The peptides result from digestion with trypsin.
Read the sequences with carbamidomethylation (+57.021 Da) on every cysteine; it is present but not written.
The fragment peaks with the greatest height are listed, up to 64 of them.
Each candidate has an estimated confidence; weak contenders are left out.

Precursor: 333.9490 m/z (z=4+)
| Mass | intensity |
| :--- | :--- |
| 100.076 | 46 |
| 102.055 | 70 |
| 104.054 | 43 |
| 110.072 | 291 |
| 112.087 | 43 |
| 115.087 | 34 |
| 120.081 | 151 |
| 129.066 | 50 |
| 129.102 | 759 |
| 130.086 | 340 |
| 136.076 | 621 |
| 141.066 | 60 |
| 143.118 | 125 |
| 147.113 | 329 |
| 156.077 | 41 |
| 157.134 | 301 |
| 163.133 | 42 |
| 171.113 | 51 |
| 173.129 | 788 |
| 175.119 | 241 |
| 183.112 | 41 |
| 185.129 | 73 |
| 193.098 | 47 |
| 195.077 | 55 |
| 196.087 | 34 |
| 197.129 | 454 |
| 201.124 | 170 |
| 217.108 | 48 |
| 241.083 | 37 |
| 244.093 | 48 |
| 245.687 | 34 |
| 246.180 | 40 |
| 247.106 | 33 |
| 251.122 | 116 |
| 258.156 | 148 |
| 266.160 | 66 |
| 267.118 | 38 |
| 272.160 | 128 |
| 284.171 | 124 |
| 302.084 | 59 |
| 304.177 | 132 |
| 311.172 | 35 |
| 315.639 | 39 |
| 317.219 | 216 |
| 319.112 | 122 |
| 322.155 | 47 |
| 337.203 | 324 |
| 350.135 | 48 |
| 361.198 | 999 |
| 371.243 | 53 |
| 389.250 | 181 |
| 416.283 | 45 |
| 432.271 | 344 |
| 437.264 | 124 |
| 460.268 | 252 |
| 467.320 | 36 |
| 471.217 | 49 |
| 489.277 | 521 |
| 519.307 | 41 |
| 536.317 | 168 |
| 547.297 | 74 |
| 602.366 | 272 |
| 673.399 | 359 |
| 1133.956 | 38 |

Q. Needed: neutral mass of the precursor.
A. 1331.767 Da, which is the difference m/z − 1.00728 multiplied by 4.

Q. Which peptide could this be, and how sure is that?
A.
1) RFGVSLALKGER [0.99]

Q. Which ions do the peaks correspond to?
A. 102.055 imm(E), 112.087 imm(R-NH3), 120.081 imm(F), 175.119 y_1, 258.156 y_10++++, 272.160 int SLA, 304.177 b_2, 337.203 y_6++, 361.198 b_3, 432.271 a_4, 437.264 y_8++, 460.268 b_4, 489.277 y_4, 519.307 a_5, 547.297 b_5, 602.366 y_5, 673.399 y_6